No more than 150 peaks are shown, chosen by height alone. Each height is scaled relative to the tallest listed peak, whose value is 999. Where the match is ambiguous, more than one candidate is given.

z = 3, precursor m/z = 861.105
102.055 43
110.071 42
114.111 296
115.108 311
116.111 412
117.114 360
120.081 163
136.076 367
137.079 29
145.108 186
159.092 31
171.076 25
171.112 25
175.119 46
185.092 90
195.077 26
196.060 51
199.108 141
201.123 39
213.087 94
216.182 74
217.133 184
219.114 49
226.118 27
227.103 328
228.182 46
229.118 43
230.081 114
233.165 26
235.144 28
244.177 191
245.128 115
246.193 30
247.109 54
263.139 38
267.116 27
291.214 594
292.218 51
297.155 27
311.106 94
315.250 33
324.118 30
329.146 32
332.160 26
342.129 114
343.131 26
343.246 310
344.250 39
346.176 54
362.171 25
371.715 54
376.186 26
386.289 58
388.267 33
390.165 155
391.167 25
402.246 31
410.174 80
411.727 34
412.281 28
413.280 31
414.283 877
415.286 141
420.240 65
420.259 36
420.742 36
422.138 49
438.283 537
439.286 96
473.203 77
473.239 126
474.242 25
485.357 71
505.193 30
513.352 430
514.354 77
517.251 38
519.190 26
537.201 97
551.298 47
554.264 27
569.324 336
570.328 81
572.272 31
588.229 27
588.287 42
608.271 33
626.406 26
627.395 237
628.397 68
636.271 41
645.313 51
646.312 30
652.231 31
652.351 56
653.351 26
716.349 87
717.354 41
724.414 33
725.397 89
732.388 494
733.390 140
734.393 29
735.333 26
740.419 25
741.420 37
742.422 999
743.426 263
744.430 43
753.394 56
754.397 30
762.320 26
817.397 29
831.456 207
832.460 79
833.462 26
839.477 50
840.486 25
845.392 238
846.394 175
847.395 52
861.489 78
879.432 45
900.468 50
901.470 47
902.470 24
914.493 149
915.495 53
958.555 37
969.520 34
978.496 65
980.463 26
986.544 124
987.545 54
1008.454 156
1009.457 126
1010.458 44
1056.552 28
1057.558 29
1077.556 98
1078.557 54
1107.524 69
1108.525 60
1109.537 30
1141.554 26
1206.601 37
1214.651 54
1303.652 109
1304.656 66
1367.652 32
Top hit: (+144.10)-VVAVNDPFIDPEYM(+15.99)VYMFK(+144.10)
Reliability: very high
Also possible: none
PTMs: an iTRAQ 4-plex tag on the N-terminus, oxidation on M14 and an iTRAQ 4-plex tag on K19
Chemical formula: C116[13C]6H181N23[15N]2O32S2
Monoisotopic mass: 2580.2888 Da
Intensity explained: 79%
Cleavages seen: 16 of 18
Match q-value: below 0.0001
Protein: Glyceraldehyde-3-phosphate dehydrogenase, testis-specific (Gapdhs, Q64467)
Species: Mus musculus
Observed mass: 2580.293 Da
Order taken from the database: I9-D10, P11-E12
Peak annotations: 102.055 immonium E | 114.111 reporter ion | 115.108 reporter ion | 116.111 reporter ion | 117.114 reporter ion | 120.081 immonium F | 136.076 immonium Y | 137.079 immonium Y iso1 | 145.108 tag ion | 171.112 int(VA) | 185.092 int(DP-CO) | 199.108 int(PE-CO) | 201.123 int(ID-CO) | 213.087 int(DP) | 216.182 a1 | 217.133 int(PF-CO) | 219.114 int(M(+15.99)V-CO) | 227.103 int(PE) | 229.118 int(ID) | 235.144 int(VY-CO) | 244.177 b1 | 245.128 int(PF) | 247.109 int(M(+15.99)V) | 263.139 int(VY) | 291.214 y1 | 292.218 y1 iso1 | 311.106 int(YM(+15.99)) | 315.250 a2 | 324.118 int(DPE-H2O) | 329.146 int(VND) | 342.129 int(DPE) | 343.131 int(DPE) iso1 | 343.246 b2 | 344.250 b2 iso1 | 376.186 int(FID) | 386.289 a3 | 390.165 int(PEY) | 391.167 int(PEY) iso1 | 410.174 int(YM(+15.99)V) | 414.283 b3 | 415.286 b3 iso1 | 438.283 y2 | 439.286 y2 iso1 | 473.239 int(DPFI) | 474.242 int(DPFI) iso1 | 485.357 a4 | 505.193 int(DPEY) | 513.352 b4 | 514.354 b4 iso1 | 537.201 int(PEYM(+15.99)) | 569.324 y3 | 570.328 y3 iso1 | 627.395 b5 | 628.397 b5 iso1 | 636.271 int(PEYM(+15.99)V) | 724.414 b6-H2O | 725.397 b6-NH3 | 732.388 y4 | 733.390 y4 iso1 | 734.393 y4 iso2 | 742.422 b6 | 743.426 b6 iso1 | 744.430 b6 iso2 | 831.456 y5 | 832.460 y5 iso1 | 833.462 y5 iso2 | 839.477 b7 | 840.486 b7 iso1 | 914.493 y6-CH4SO | 915.495 y6-CH4SO iso1 | 958.555 a8 | 969.520 b8-NH3 | 978.496 y6 | 986.544 b8 | 987.545 b8 iso1 | 1077.556 y7-CH4SO | 1078.557 y7-CH4SO iso1 | 1141.554 y7 | 1206.601 y8-CH4SO | 1214.651 b10 | 1303.652 y9-CH4SO | 1304.656 y9-CH4SO iso1 | 1367.652 y9

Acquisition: The sample was taken from Mus musculus. Experimental condition: material: sperm; itraq mix: Cmtm4 knockout and wild type. Protein digestion was performed with trypsin. The instrument was Q Exactive.